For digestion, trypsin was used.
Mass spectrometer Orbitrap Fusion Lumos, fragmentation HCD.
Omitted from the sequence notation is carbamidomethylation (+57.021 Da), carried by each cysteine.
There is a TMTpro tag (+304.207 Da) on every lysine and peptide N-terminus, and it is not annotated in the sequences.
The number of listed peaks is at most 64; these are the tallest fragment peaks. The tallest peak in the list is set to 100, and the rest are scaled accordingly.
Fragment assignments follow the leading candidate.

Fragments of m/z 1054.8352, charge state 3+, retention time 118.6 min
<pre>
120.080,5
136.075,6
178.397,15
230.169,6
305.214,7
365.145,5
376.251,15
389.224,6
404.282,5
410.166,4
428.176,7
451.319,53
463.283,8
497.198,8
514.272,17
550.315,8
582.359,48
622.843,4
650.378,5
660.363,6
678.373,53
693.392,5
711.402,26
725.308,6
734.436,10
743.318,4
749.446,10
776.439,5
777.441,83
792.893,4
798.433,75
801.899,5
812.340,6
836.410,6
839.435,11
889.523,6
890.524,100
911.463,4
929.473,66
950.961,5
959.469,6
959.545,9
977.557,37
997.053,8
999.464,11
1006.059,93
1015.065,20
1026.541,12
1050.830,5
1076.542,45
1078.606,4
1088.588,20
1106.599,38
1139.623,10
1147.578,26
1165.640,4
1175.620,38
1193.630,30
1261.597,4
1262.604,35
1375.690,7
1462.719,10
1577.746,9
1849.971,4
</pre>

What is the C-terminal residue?
K = lysine.

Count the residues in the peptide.
Its length is 23 residues.

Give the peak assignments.
451.319 y1, 582.359 y2, 711.402 y3, 798.433 y4, 929.473 y5, 1076.542 y6, 1147.578 y7, 1262.604 y8, 1375.690 y9, 1462.719 y10, 1577.746 y11, 376.251 b1, 463.283 b2, 550.315 b3, 678.373 b4, 777.441 b5, 890.524 b6, 977.557 b7, 1106.599 b8, 1193.630 b9, 693.392 y3-H2O, 911.463 y5-H2O, 660.363 b4-H2O, 959.545 b7-H2O, 1088.588 b8-H2O, 1175.620 b9-H2O, 650.378 a4, 749.446 a5, 1078.606 a8, 1165.640 a9, 120.080 immonium F, 305.214 cleaved tag

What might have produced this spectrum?
* ASSQVLSESPS(ph)QDSLDAFMSEMK, probability 90%
* ASSQVLSES(ph)PSQDSLDAFMSEMK, probability 5%

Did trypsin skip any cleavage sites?
No missed cleavages.

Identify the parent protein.
Kanadaptin (SLC4A1AP, Q9BWU0), residues 468 to 490.

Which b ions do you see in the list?
b1, b2, b3, b4, b5, b6, b7, b8 and b9.

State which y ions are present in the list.
y1, y2, y3, y4, y5, y6, y7, y8, y9, y10 and y11.